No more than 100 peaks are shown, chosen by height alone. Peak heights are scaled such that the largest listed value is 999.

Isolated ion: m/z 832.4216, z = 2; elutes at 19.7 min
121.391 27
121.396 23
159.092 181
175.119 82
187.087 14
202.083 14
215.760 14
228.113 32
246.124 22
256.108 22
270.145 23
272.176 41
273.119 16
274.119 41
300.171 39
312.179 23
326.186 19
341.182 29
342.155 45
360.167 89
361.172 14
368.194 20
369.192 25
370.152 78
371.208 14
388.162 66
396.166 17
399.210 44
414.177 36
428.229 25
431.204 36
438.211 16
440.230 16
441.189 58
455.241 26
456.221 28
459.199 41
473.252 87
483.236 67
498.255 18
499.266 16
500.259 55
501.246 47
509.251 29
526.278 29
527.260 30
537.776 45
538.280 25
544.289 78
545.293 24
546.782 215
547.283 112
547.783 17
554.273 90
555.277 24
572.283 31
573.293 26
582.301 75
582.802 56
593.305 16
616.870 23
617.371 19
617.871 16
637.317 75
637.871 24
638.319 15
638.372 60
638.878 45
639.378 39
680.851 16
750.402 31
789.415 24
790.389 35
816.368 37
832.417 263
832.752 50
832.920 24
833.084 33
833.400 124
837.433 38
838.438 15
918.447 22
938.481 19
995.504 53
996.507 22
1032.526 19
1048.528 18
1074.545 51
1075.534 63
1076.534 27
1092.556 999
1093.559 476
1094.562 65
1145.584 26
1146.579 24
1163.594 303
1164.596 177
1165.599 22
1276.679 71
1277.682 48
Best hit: GGSWLAPGTSLHTSHR (confidence 99%)
Modifications: none
Formula: C72H110N24O22
Calculated monoisotopic mass: 1662.8227 Da
Precursor mass error: +3.6 ppm
Intensity explained: 79%
Backbone bonds with an ion: 13 of 15
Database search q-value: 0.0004
Protein match: Sulfatase-modifying factor enzyme-like domain-containing protein (NITINOP_1133, A0A0S4KNT7)
Fragment assignments:
mz,ion
175.119,y1
312.179,y2
399.210,y3
500.259,y4
637.317,y5
750.402,y6
837.433,y7
938.481,y8
995.504,y9
498.255,y9^2
1092.556,y10
546.782,y10^2
1163.594,y11
582.301,y11^2
1276.679,y12
202.083,b3
388.162,b4
501.246,b5
572.283,b6
1074.545,y10-H2O
1075.534,y10-NH3
537.776,y10-H2O^2
1145.584,y11-H2O
573.293,y11-H2O^2
370.152,b4-H2O
483.236,b5-H2O
554.273,b6-H2O
360.167,a4
473.252,a5
544.289,a6
832.417,prec^2
246.124,internal SW-CO
256.108,internal SW-H2O
272.176,internal WL-CO
274.119,internal SW
300.171,internal WL
371.208,internal WLA
593.305,internal PGTSLH
159.092,Imm-W
361.172,a4 iso1
538.280,y10-H2O^2 iso1
545.293,a6 iso1
547.283,y10^2 iso1
547.783,y10^2 iso2
555.277,b6-H2O iso1
582.802,y11^2 iso1
638.319,y5 iso1
832.920,prec^2 iso1
838.438,y7 iso1
996.507,y9 iso1
1076.534,y10-NH3 iso1
1093.559,y10 iso1
1094.562,y10 iso2
1146.579,y11-H2O iso1
1164.596,y11 iso1
1165.599,y11 iso2
1277.682,y12 iso1

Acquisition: The specimen is from Candidatus Nitrospira inopinata. Proteomics of the comammox bacterium Nitrospira inopinata grown on guanidine or ammonium as sole substrate. The design compares protein expression between the two substrate treatments, with replicate cultures. Proteolytic enzyme: trypsin. Fragment spectra were generated by HCD and measured on Q Exactive HF.